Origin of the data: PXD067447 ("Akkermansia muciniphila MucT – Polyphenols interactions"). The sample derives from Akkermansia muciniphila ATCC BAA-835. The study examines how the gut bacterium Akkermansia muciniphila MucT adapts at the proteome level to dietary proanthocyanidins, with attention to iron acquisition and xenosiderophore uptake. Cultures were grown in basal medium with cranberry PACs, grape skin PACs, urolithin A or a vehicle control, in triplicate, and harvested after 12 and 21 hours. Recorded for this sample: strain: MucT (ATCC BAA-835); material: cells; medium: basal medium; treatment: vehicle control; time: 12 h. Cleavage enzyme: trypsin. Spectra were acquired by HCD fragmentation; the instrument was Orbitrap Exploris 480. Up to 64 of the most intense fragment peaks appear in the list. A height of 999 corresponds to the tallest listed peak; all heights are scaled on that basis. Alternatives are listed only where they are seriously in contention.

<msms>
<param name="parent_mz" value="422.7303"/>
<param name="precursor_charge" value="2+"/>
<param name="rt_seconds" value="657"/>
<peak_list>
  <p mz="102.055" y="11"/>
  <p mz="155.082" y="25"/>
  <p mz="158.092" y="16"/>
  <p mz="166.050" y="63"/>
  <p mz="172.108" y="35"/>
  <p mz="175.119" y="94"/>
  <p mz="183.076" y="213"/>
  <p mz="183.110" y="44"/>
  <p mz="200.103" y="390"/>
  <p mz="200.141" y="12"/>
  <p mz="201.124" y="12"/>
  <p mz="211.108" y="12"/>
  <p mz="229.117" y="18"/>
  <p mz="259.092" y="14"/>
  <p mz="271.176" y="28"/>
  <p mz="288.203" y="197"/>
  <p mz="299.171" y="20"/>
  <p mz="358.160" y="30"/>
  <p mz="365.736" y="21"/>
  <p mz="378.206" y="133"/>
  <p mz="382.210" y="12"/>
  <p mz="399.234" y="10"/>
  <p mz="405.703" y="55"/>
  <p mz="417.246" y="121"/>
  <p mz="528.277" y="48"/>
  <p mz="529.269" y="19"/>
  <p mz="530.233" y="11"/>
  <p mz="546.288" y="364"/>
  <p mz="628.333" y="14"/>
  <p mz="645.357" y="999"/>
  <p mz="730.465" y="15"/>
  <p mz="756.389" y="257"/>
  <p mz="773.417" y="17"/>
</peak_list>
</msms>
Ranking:
1. AQVEEIR | confident
Modifications: none
Molecular formula: C35H61N11O13
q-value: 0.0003
What each peak is:
175.12  y(1)
288.20  y(2)
417.25  y(3)
546.29  y(4)
645.36  y(5)
773.42  y(6)
200.10  b(2)
299.17  b(3)
158.09  y(1)-NH3
399.23  y(3)-H2O
528.28  y(4)-H2O
628.33  y(5)-NH3
756.39  y(6)-NH3
378.21  y(6)-H2O^2
183.08  b(2)-NH3
172.11  a(2)
271.18  a(3)
201.12  int VE-CO
211.11  int VE-H2O
229.12  int VE
259.09  int EE
358.16  int VEE
102.06  imm. E